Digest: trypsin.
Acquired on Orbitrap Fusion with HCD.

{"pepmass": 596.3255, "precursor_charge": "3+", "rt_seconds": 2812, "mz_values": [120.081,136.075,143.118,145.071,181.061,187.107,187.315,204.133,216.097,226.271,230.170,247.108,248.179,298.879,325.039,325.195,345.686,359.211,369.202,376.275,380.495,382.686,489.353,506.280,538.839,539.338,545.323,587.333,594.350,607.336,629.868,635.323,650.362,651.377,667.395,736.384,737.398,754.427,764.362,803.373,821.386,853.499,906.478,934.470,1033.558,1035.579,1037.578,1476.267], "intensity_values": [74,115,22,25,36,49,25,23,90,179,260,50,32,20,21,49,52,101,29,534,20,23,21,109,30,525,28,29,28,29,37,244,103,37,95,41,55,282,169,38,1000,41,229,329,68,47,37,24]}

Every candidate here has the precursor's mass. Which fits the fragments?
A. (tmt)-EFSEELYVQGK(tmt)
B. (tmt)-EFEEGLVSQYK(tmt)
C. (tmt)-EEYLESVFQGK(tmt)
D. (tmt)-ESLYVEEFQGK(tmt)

Selected: B, (tmt)-EFEEGLVSQYK(tmt). Matched b and y ions by option: 3 for A, 11 for B, 3 for C and 2 for D.

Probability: 99%
Assigned peaks:
* 120.081 = Imm-F
* 136.075 = Imm-Y
* 187.107 = internal VS
* 216.097 = internal SQ
* 230.170 = tag ion
* 359.211 = b1
* 369.202 = y4-17(2+)
* 376.275 = y1
* 506.280 = b2
* 539.338 = y2
* 635.323 = b3
* 667.395 = y3
* 737.398 = y4-17
* 754.427 = y4
* 764.362 = b4
* 803.373 = b5-18
* 821.386 = b5
* 853.499 = y5
* 906.478 = a6
* 934.470 = b6